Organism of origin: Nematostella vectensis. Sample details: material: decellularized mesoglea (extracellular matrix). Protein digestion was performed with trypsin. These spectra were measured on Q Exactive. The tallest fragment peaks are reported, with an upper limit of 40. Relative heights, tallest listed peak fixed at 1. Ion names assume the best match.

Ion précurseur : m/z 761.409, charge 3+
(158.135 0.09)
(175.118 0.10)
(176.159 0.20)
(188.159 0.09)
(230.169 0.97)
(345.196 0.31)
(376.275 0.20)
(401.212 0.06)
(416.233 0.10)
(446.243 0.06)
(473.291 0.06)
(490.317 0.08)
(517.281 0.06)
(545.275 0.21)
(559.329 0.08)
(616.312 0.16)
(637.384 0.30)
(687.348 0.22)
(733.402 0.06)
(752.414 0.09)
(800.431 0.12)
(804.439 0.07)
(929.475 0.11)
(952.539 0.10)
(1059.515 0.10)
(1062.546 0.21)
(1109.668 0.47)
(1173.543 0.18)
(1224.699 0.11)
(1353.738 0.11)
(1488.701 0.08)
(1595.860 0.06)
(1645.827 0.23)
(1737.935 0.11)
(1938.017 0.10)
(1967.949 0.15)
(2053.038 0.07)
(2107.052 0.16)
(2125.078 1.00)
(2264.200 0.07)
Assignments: tag ion 230.169 | b1 345.196 | y1 376.275 | b2 416.233 | y2-NH3 473.291 | y2 490.317 | a3 517.281 | b3 545.275 | b4 616.312 | y3 637.384 | b5 687.348 | y4 752.414 | b6 800.431 | b7 929.475 | y5 1109.668 | b9 1173.543 | y6 1224.699 | y7 1353.738 | y9 1595.860 | b11 1645.827 | y11 1737.935 | y13 1938.017
Best hit: (tmt)-DAEAALEEDK(tmt)DFNK(tmt), secure
PTMs: a TMT 6/10/11-plex tag on the N-terminus, a TMT 6/10/11-plex tag on K10 and a TMT 6/10/11-plex tag on K14
Molecular formula: C91[13C]12H163N20[15N]3O34
Calculated monoisotopic mass: 2281.2046 Da
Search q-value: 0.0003
Protein: Outer dynein arm-docking complex subunit 4 (NEMVEDRAFT_v1g99563, A7S020)
Position in protein: 72-85
Protein's organism: Nematostella vectensis
Observed mass: 2281.205 Da
Order not fixed by the main ion series: none